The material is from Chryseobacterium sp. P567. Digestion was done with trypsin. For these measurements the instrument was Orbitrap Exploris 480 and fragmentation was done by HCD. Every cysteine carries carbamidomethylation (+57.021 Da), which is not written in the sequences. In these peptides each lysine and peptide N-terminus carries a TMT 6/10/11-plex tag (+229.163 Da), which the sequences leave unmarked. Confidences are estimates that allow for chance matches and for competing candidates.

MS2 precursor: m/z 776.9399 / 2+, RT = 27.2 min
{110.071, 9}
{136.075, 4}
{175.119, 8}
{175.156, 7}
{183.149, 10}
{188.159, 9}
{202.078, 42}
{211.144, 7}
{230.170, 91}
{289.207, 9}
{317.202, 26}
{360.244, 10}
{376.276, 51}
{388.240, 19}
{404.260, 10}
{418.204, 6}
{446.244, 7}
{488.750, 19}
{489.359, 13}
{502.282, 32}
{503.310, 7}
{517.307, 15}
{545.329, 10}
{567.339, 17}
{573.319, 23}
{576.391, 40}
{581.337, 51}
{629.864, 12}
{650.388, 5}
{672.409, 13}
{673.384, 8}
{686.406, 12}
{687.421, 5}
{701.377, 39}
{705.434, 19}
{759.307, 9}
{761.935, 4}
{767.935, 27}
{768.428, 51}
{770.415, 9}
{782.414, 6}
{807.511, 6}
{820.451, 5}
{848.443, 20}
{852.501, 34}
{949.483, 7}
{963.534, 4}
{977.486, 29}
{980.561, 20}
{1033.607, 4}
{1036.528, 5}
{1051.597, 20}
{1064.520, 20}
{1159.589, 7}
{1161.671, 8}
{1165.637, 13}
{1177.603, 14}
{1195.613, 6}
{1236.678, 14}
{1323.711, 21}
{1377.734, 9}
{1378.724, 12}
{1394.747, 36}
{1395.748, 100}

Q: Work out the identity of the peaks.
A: 376.276 is y1 +K, 489.359 is y2 +L, 576.391 is y3 +S, 705.434 is y4 +E, 852.501 is y5 +F, 980.561 is y6 +Q, 1051.597 is y7 +A, 1165.637 is y8 +N, 1236.678 is y9 +A, 317.202 is b1 +S, 388.240 is b2 +A, 502.282 is b3 +N, 573.319 is b4 +A, 701.377 is b5 +Q, 848.443 is b6 +F, 977.486 is b7 +E, 1064.520 is b8 +S, 1177.603 is b9 +L, 687.421 is y4-H2O, 963.534 is y6-NH3, 1159.589 is b9-H2O, 289.207 is a1, 360.244 is a2, 673.384 is a5, 820.451 is a6, 1036.528 is a8, 767.935 is parent-H2O++, 768.428 is parent-NH3++, 230.170 is whole tag

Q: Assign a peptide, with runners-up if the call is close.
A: SANAQFESLK
Conf.: 99%

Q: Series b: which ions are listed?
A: b1, b2, b3, b4, b5, b6, b7, b8 and b9.

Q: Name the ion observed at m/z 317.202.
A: The ion observed at m/z 317.202 is b1. It represents the first residue (S), charge 1+.

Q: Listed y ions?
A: y1, y2, y3, y4, y5, y6, y7, y8 and y9.

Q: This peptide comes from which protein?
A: Histidine kinase (EG352_15045, A0A1Z3W6B6, Chryseobacterium indologenes), residues 156 to 165 (not unique: other genes encoding it, 5).